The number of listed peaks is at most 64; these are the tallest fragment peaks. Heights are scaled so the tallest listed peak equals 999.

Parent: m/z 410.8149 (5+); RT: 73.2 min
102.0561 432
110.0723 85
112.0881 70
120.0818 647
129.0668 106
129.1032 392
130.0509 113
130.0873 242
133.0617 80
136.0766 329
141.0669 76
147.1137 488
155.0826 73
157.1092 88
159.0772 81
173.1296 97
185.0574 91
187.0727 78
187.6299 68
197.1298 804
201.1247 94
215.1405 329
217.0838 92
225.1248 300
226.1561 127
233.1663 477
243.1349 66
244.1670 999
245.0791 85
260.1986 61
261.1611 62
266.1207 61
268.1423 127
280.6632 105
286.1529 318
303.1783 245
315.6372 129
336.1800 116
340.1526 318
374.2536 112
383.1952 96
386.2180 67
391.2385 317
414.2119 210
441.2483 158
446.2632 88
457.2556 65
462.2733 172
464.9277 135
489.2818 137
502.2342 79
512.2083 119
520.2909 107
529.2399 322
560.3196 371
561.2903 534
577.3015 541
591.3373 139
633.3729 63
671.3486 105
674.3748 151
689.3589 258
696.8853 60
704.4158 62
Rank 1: REQDEAYRLSLEADRAK
Assignment confidence: 99%
Also possible: -
Modified residues: none
Chemical formula: C85H140N28O31
Calculated monoisotopic mass: 2049.0239 Da
Error: +6.9 ppm
Explained intensity: 38%
Protein: FAS-associated factor 1 (FAF1, Q9UNN5)
Taxon: Homo sapiens
Fragment assignments: y1 (147.1137), y3 (374.2536), y3++ (187.6299), y4 (489.2818), y5 (560.3196), y5++ (280.6632), y6 (689.3589), y11+++ (441.2483), y12++ (696.8853), y12+++ (464.9277), b2 (286.1529), b3 (414.2119), b4 (529.2399), y1-H2O (129.1032), y1-NH3 (130.0873), y2-NH3 (201.1247), y6-H2O (671.3486), y6-H2O++ (336.1800), b2-H2O (268.1423), b4-NH3 (512.2083), a3 (386.2180), int. YRLS (520.2909), immonium E (102.0561), immonium R-NH3 (112.0881), immonium Y (136.0766)

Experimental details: The sample was obtained from Homo sapiens. The sample: material: colorectal tissue, microdissected cells (FFPE); clinical group: adenoma. The digestion used trypsin. Precursor fragmentation: HCD.